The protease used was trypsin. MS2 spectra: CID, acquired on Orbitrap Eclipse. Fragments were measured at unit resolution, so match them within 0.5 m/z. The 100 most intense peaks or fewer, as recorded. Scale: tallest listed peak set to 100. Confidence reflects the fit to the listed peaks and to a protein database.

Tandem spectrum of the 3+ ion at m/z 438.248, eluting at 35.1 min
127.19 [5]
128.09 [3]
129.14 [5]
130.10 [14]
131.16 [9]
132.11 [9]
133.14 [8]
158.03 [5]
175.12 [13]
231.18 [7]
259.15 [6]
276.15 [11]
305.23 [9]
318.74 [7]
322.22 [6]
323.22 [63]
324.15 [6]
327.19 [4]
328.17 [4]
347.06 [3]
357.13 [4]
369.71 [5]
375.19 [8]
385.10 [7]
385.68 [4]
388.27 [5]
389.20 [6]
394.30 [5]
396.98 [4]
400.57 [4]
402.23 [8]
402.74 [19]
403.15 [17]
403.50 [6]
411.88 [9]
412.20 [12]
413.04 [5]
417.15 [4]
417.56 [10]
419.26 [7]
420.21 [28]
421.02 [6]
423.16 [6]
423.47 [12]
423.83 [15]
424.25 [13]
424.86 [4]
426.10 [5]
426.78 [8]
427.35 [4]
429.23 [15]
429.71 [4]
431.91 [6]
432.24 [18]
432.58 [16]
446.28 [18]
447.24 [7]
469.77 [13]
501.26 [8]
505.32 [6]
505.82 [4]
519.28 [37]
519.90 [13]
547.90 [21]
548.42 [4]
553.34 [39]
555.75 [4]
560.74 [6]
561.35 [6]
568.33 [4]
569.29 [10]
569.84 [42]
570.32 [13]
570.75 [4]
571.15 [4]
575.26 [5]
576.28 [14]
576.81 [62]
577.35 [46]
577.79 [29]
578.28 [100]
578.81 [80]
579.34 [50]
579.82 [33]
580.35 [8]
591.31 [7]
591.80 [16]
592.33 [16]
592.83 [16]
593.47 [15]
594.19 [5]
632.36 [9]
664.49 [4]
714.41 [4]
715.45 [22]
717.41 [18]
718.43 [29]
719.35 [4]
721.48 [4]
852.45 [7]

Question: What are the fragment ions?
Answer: 175.12 y1, 276.15 y2, 375.19 y3, 446.28 y4, 575.26 y5, 632.36 y6, 852.45 y8, 426.78 y8^2+, 469.77 b6^2+, 519.28 b7^2+, 569.84 b8^2+, 432.58 precursor-H2O^3+, 447.24 y4 isotope

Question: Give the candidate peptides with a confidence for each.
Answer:
  (tmtpro)-RGYGEAVTR [99%]

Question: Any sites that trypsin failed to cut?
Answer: 1, C-terminal to R1.

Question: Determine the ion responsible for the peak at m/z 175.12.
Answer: At m/z 175.12: y1, corresponding to the last residue (R), charge 1+.

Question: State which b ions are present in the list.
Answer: b6, b7 and b8.